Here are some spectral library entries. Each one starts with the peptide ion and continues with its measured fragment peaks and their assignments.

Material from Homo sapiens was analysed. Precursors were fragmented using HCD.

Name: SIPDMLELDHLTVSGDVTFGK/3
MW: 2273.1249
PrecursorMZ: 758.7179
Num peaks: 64
102.06 120 E immonium
110.07 193 H immonium
120.08 344 F immonium
129.10 202 y(1)-H2O+
130.09 121 y(1)-NH3+
136.08 354
147.11 166 y(1)+
159.09 126
173.13 999 a(2)+
185.09 160 internal-PD-CO
199.18 57
201.12 206 b(2)+
204.13 180 y(2)+
213.09 340 internal-PD
215.14 57 internal-LT
227.17 83
229.12 79 internal-LD
298.14 64
344.13 156 internal-PDM
351.20 166 y(3)+
407.19 72
452.25 119 y(4)+
476.21 147
508.24 125
532.76 70
551.32 75 y(5)+
574.27 58
584.28 54
609.29 127
643.35 63
686.34 68
687.27 121
692.01 179 y(19)+++
692.34 260 y(19)+++ M+1
723.36 86 y(7)+
756.36 246
762.85 59
763.33 61
800.40 55 y(15)-H2O++
809.41 79 y(15)++
809.90 61
810.40 302 y(8)+
814.36 123
850.33 202
855.43 110
865.95 103 y(16)++
909.47 99 y(9)+
912.45 321
931.48 113 y(17)++
949.40 236
951.42 85
988.99 107 y(18)++
989.49 208 y(18)++ M+1
1010.52 270 y(10)+
1013.51 111
1037.51 303 y(19)++
1048.48 80
1064.50 76
1100.53 200
1123.60 103 y(11)+
1211.55 78
1229.58 173
1260.65 63 y(12)+
1328.63 85
Assignment confidence: 0.99

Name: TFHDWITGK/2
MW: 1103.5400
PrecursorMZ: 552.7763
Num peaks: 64
101.07 50
102.06 56
110.07 505 H immonium
120.08 260 F immonium
129.10 358 y(1)-H2O+
130.07 52
130.09 157 y(1)-NH3+
136.08 88
147.11 266 y(1)+
159.08 214 internal-TG
159.09 39 W immonium
173.13 162
176.11 39
177.10 38
186.12 123 y(2)-H2O+
187.07 143
187.11 53 y(2)-NH3+
201.12 89 y(4)-NH3++
204.13 348 y(2)+
221.13 773 a(2)+
229.12 34
234.14 66
249.12 74 b(2)+
253.09 278 internal-HD
285.13 65 internal-FH
292.10 36
302.09 173
305.18 408 y(3)+
324.14 41
345.18 42
363.19 31
368.17 54 b(3)-H2O+
386.18 156 b(3)+
386.69 42
400.16 38 internal-FHD
415.19 52
418.27 85 y(4)+
419.71 46 y(7)-H2O++
421.16 52
428.72 999 y(7)++
439.17 148 internal-HDW
462.25 37
501.21 164 b(4)+
502.26 82
502.75 73
524.26 49
543.77 55 precursor-H2O++
577.28 114
604.34 182 y(5)+
635.29 67
653.31 37
659.29 57 a(5)+
687.29 116 b(5)+
690.37 135
710.32 35
719.37 289 y(6)+
728.33 33
800.37 70 b(6)+
803.45 60
838.42 37 y(7)-H2O+
856.43 356 y(7)+
903.31 57
918.47 102
975.86 35
Assignment confidence: 0.99

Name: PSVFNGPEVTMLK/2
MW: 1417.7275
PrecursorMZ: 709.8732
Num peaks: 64
101.07 187
102.06 267 E immonium
104.05 189 M immonium
110.07 283
120.08 718 F immonium
129.10 572 y(1)-H2O+
130.07 165
130.09 302 y(1)-NH3+
136.08 354
141.10 112
143.12 316
147.11 562 y(1)+
155.08 112 internal-GP
157.10 431 a(2)+
159.09 180
159.11 148
167.08 758 b(2)-H2O+
169.10 118
169.13 163
171.11 230
173.13 221 internal-VT-CO
175.12 445
183.15 119
185.09 999 b(2)+
187.14 134
197.13 148
199.11 128 internal-PE-CO
201.12 239 internal-VT
213.09 119
215.14 190
227.10 183 internal-PE
238.16 117
243.13 111
244.17 185
260.20 199 y(2)+
266.15 619 b(3)-H2O+
272.18 539
284.16 486 b(3)+
300.17 355
326.17 107 internal-PEV
356.14 112
391.24 144 y(3)+
403.24 140 a(4)+
416.26 134
428.29 124
431.23 118 b(4)+
481.21 107
492.29 307 y(4)+
545.19 192
591.35 103 y(5)+
602.36 119
699.42 677
765.37 121
817.45 287 y(7)+
828.44 107
874.47 649 y(8)+
935.49 117
957.49 134
971.51 136
988.51 477 y(9)+
1135.58 504 y(10)+
1183.59 123
1234.64 132 y(11)+
1321.68 168 y(12)+
Assignment confidence: 0.99